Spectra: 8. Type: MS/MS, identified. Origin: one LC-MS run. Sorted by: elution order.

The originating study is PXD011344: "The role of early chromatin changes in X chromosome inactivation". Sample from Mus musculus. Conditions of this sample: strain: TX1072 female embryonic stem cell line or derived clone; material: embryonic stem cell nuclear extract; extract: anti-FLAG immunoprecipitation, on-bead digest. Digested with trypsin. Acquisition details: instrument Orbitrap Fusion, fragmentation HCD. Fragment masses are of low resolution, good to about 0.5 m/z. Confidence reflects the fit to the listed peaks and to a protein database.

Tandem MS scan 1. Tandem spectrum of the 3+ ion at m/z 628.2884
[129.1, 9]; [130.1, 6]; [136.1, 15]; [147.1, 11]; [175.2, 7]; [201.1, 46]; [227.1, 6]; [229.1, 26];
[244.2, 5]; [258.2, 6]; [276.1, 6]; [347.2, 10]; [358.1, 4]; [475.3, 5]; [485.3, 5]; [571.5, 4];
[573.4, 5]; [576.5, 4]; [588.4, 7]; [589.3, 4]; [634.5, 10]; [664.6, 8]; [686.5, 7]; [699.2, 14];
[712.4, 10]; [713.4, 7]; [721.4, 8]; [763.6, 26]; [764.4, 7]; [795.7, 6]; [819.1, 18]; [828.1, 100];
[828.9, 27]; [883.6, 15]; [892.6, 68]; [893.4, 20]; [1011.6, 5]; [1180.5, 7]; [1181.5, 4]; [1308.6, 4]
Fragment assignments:
129.1 y1-18
136.1 imm Y
147.1 y1
201.1 a2
229.1 b2
244.2 b4(2+)
258.2 y2-18
276.1 y2
347.2 y3
358.1 b3
475.3 y4
588.4 y5
634.5 y10(2+)
699.2 y11(2+)
763.6 y12(2+)
819.1 y13-18(2+)
828.1 y13(2+)
883.6 y14-18(2+)
892.6 y14(2+)
Best match: VEEEEERCQYLQAEK (0.99)
Error: +1.0 ppm

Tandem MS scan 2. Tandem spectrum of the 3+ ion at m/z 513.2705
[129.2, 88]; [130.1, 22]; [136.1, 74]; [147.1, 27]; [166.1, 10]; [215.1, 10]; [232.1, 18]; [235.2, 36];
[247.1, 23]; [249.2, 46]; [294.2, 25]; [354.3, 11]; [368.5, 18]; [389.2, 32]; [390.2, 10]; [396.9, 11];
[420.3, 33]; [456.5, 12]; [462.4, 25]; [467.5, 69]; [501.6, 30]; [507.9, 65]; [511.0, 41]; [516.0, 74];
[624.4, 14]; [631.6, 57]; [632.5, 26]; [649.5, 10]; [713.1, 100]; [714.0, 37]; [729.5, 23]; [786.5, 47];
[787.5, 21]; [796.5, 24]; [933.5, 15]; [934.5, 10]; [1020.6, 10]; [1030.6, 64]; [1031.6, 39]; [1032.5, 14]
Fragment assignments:
129.2 y1-18
136.1 imm Y
147.1 y1
249.2 a2
294.2 y2
467.5 y7(2+)
516.0 y8(2+)
631.6 y10(2+)
649.5 y5
713.1 y11(2+)
796.5 y6
933.5 y7
934.5 y7 iso1
1030.6 y8
1031.6 y8 iso1
Best match: IYCKPHFNQLFK (0.99)
Error: -1.0 ppm

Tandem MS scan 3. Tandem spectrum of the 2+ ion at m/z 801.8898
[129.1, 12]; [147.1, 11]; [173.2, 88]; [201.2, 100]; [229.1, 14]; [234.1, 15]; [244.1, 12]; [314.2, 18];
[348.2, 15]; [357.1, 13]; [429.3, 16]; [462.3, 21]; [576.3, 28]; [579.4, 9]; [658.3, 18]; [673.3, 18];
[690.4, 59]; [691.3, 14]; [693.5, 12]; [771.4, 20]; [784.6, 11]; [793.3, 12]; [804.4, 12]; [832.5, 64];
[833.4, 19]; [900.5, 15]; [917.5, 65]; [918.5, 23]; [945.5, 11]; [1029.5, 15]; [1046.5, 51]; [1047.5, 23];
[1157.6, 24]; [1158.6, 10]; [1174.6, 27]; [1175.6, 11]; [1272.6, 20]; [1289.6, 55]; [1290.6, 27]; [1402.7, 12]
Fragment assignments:
129.1 y1-18
147.1 y1
173.2 a2
201.2 b2
234.1 y2
314.2 b3
348.2 y3
429.3 b4
462.3 y4
576.3 y5
658.3 a6
673.3 y6-17
690.4 y6
691.3 y6 iso1
900.5 y8-17
917.5 y8
918.5 y8 iso1
1029.5 y9-17
1046.5 y9
1047.5 y9 iso1
1157.6 y10-17
1158.6 y10-17 iso1
1174.6 y10
1175.6 y10 iso1
1272.6 y11-17
1289.6 y11
1290.6 y11 iso1
1402.7 y12
Best match: SLLDQENLNNNNSK (0.99)
Error: +0.3 ppm

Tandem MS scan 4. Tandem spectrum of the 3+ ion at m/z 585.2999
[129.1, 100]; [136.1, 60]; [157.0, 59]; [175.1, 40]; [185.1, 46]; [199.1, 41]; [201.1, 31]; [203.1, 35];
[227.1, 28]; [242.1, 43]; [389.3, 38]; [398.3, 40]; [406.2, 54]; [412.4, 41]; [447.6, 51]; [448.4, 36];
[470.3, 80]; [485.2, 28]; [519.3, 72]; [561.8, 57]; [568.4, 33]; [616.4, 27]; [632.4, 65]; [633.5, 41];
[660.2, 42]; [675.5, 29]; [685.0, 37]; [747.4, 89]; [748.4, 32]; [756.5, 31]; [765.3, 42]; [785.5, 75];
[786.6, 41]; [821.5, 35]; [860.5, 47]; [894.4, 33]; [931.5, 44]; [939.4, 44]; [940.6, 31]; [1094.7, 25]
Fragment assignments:
136.1 imm Y
157.0 a2 or y1-18
175.1 y1
185.1 b2
406.2 y3
412.4 b7(2+)
447.6 b8(2+)
519.3 y4
561.8 b10(2+)
616.4 y10(2+)
632.4 y5
660.2 b6
685.0 y11(2+)
747.4 y6
748.4 y6 iso1
785.5 y13(2+)
860.5 y7
894.4 b8
931.5 y8
1094.7 y9
Best match: LASNHHYALDLICQR (0.99)
Error: +2.8 ppm

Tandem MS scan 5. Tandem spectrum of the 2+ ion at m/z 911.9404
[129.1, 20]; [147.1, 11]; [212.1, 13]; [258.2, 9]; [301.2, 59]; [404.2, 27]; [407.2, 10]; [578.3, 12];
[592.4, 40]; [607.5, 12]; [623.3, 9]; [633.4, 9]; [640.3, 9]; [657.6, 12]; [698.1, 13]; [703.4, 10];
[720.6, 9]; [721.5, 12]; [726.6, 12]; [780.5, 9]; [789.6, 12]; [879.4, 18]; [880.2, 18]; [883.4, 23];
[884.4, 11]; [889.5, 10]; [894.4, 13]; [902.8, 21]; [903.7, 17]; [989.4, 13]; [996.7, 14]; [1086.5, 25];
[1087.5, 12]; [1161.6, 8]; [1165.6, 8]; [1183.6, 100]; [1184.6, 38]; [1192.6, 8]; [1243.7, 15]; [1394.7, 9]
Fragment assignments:
129.1 y1-18
147.1 y1
258.2 b3
301.2 y3
404.2 y4
592.4 y11(2+)
623.3 b7-17
640.3 b7
698.1 y13(2+)
726.6 y14(2+)
883.4 y17(2+)
902.8 parent-18(2+)
989.4 y9
1086.5 y10
1087.5 y10 iso1
1165.6 y11-18
1183.6 y11
1184.6 y11 iso1
1394.7 y13
Best match: GISNGPNPPDTQQLCPGK (0.99)
Error: -0.9 ppm

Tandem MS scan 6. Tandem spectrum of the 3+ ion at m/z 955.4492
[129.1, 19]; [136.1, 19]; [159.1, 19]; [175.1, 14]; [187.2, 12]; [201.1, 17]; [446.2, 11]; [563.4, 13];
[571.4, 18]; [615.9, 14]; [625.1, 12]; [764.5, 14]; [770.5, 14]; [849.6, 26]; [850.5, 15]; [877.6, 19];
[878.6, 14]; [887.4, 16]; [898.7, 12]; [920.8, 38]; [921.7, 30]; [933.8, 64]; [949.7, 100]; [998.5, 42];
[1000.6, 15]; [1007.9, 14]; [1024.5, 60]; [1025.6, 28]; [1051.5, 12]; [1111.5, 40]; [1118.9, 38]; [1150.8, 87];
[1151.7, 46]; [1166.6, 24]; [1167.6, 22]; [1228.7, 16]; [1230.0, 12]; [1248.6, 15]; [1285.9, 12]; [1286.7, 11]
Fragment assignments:
136.1 imm Y
159.1 imm W
175.1 y1
187.2 a2
764.5 y6
877.6 b14(2+)
920.8 b15(2+)
949.7 parent-18(3+)
1024.5 y8
1025.6 y8 iso1
1051.5 b9
1111.5 y9
1166.6 b10
1167.6 b10 iso1
1228.7 b20(2+)
1248.6 y10
Best match: TIAFGRYELDTWYHSPYPEEYAR (0.90)
Error: +0.5 ppm

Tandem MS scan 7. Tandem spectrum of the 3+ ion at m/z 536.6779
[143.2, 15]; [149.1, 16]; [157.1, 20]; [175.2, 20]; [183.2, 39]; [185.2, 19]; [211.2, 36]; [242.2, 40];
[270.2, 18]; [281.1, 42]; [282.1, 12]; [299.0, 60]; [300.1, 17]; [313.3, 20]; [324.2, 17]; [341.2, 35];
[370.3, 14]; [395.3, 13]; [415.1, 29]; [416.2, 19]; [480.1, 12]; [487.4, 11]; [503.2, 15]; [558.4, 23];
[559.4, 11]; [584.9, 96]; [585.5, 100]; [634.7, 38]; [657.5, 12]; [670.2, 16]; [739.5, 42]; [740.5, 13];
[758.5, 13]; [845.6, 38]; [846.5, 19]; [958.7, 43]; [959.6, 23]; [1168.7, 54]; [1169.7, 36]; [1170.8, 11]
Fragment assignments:
157.1 b2
242.2 a3
270.2 b3
313.3 a4
324.2 b4-17
341.2 b4
480.1 y9(2+)
487.4 y4
558.4 y5
559.4 y5 iso1
584.9 y11(2+)
634.7 y12(2+)
657.5 y6
670.2 y13(2+)
758.5 y7
845.6 y8
846.5 y8 iso1
958.7 y9
959.6 y9 iso1
1168.7 y11
1169.7 y11 iso1
Best match: VGLAVPILSTVAALRK (0.99)
Error: -1.0 ppm

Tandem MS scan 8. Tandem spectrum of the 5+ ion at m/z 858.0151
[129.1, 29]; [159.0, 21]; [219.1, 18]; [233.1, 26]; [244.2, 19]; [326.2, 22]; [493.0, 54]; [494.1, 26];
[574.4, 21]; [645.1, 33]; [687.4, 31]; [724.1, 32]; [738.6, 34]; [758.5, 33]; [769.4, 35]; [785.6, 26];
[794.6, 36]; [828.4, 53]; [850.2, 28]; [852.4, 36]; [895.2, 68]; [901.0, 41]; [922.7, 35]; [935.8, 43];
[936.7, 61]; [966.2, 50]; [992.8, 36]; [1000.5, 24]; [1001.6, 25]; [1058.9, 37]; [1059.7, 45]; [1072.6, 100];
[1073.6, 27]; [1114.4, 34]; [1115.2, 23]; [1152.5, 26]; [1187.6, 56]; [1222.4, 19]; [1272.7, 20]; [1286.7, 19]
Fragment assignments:
129.1 y1-18
159.0 imm W
233.1 a2
493.0 y9(2+)
574.4 y5
645.1 b10(2+)
687.4 y6
758.5 y7
769.4 b6
785.6 b12-18(2+)
794.6 b12(2+)
922.7 b14(2+)
935.8 y18(2+)
966.2 b15(2+)
992.8 y19(2+)
1000.5 y27(3+)
1072.6 b27(3+)
1114.4 y21(2+)
1152.5 b18(2+)
1222.4 y23(2+)
1272.7 y13
Best match: FLQDHKEFENWLQQSENELDSMHKGGSSPEALNSLLK (0.90)
Error: +0.1 ppm